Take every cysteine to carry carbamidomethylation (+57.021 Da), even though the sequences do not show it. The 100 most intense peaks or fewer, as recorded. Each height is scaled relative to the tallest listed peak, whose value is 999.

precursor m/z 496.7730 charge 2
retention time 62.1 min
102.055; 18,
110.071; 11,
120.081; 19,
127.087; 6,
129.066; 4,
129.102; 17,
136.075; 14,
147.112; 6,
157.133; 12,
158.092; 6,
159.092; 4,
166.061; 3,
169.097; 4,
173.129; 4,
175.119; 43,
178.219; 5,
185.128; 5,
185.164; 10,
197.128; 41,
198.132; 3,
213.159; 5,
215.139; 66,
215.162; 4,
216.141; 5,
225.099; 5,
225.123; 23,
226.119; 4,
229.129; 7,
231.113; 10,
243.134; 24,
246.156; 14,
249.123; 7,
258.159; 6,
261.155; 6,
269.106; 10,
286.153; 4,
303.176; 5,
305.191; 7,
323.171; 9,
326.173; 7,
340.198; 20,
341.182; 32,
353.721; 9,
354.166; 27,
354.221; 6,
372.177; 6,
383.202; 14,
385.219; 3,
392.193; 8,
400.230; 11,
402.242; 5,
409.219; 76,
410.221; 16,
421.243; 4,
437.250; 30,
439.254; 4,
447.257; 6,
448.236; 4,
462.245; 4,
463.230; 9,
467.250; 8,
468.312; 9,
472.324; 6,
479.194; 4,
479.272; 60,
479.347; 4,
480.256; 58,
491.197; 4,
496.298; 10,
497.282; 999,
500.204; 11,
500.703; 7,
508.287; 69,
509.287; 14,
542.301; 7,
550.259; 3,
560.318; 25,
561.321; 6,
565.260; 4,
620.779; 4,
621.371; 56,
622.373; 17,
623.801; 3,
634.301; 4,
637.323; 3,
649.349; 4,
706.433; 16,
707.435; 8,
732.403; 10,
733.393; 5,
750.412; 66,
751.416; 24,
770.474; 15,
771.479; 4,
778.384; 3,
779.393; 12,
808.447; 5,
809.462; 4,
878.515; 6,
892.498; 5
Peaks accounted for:
175.119,y1 +R
246.156,y2 +A
409.219,y3 +Y
508.287,y4 +V
621.371,y5 +L
750.412,y6 +E
243.134,b2 +EL
372.177,b3 +E
158.092,y1-NH3
229.129,y2-NH3
392.193,y3-NH3
732.403,y6-H2O
733.393,y6-NH3
225.123,b2-H2O
354.166,b3-H2O
467.250,b4-H2O
102.055,a1
215.139,a2
185.164,LV-CO internal
213.159,LV internal
447.257,LVYA internal
136.075,imm(Y)
216.141,a2 isotope
410.221,y3 isotope
509.287,y4 isotope
622.373,y5 isotope
751.416,y6 isotope
Sequence: ELELVYAR
Probability correct: 99%
Modifications: none
Chemical formula: C45H73N11O14
Monoisotopic mass: 991.5338 Da
Error: -2.4 ppm
Share of listed intensity explained: 28%
Bonds covered: 6 of 7
Precursor neutral mass: 991.531 Da
Residues whose order the peaks leave open: E1-L2

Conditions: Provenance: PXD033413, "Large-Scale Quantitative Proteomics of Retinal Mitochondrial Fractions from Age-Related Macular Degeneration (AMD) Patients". The biological material was derived from Homo sapiens. Experimental condition: material: retinal pigment epithelium, organelle-enriched fraction; clinical group: early AMD (Minnesota Grading System stage 2). The protein sample was treated with trypsin for digestion. The instrument in this experiment was Orbitrap Fusion Lumos.